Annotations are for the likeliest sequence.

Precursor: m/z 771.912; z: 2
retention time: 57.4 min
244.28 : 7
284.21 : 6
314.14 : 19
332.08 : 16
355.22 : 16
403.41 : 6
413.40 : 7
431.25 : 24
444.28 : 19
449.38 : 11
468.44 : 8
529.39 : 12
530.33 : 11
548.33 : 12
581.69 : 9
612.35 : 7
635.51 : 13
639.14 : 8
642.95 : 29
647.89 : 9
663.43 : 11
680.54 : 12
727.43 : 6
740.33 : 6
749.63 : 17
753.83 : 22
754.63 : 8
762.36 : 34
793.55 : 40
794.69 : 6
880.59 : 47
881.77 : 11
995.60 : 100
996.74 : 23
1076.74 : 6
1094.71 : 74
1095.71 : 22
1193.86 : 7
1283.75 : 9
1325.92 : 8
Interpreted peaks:
  355.22 y3 +HAK
  468.44 y4 +I
  793.55 y7 +PDL
  880.59 y8 +S
  995.60 y9 +D
  1094.71 y10 +V
  1193.86 y11 +V
  647.89 y12++ +T
  449.38 b4
  548.33 b5 +V
  663.43 b6 +D
  1076.74 y10-H2O
  639.14 y12-H2O++
  431.25 b4-H2O
  635.51 a6
  794.69 y7 13C
  881.77 y8 13C
  996.74 y9 13C
  1095.71 y10 13C
Suggested sequence: FTTVVDSPDLIHAK [high, 99%]
Mods: none | Calculated mass: 1541.8090 Da | Matched intensity: 62% | Backbone bonds with an ion: 8 of 13 | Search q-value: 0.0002 | Protein match: Nebulin-related-anchoring protein (Nrap, Q80XB4) | Location: 1453-1466 | Measured neutral mass: 1541.809 Da

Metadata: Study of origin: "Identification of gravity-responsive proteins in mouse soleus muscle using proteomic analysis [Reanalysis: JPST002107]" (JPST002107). Source organism: Mus musculus. Proteomic study of mouse soleus muscle under altered gravity (spaceflight, hypergravity and hindlimb unloading) to find gravity-responsive proteins linked to muscle and bone loss. Muscles from male C57BL/6J mice were analysed against matched controls, and soluble and insoluble protein fractions appear to have been measured separately. Peptides were generated by digestion with trypsin. MS/MS on LTQ Orbitrap Elite, fragmentation by CID. MS2 resolution: low (0.5 m/z tolerance).